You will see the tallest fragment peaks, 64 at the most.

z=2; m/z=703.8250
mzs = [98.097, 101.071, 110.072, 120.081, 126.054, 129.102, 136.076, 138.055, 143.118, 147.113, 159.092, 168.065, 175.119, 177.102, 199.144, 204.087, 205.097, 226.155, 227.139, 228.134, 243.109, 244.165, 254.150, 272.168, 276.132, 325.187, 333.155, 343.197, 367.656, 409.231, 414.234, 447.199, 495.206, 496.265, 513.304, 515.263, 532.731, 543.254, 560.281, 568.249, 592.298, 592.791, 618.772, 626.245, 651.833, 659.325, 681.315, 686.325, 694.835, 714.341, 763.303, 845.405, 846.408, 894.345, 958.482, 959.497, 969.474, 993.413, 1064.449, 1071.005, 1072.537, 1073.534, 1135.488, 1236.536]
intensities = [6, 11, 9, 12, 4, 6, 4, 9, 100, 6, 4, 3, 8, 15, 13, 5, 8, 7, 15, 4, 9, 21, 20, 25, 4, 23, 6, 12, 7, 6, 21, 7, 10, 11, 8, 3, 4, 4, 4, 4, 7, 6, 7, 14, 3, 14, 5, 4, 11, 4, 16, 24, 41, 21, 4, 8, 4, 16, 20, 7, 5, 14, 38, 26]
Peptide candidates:
- (+57.02)-ITAAVMHMGC(+57.02)MK - 85%
Modifications: carbamidomethylation on the N-terminus and carbamidomethylation on C10
Formula: C57H99N17O16S4
Calculated monoisotopic mass: 1405.6339 Da
Mass error: +1.1 ppm
Explained intensity: 52%
Cleavages seen: 9 of 11
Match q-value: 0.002
Observed mass: 1405.635 Da
Peak annotations: 110.07: imm(H) | 129.10: y1-H2O | 143.12: a1 | 147.11: y1 | 244.17: a2 | 254.15: b2-H2O | 325.19: b3-H2O | 343.20: b3 | 414.23: b4 | 495.21: y4 | 513.30: b5 | 532.73: y9 2+ | 568.25: y10 2+ | 618.77: y11 2+ | 626.25: y5 | 763.30: y6 | 894.35: y7 | 993.41: y8 | 1064.45: y9 | 1135.49: y10 | 1236.54: y11

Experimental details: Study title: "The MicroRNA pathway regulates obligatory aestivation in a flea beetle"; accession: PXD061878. The sample originates from Psylliodes chrysocephalus. Sample conditions: material: whole body, adult females (pool of 4). Peptides were produced with trypsin as the protease. The fragmentation method was HCD, and the measurements were made on Q Exactive.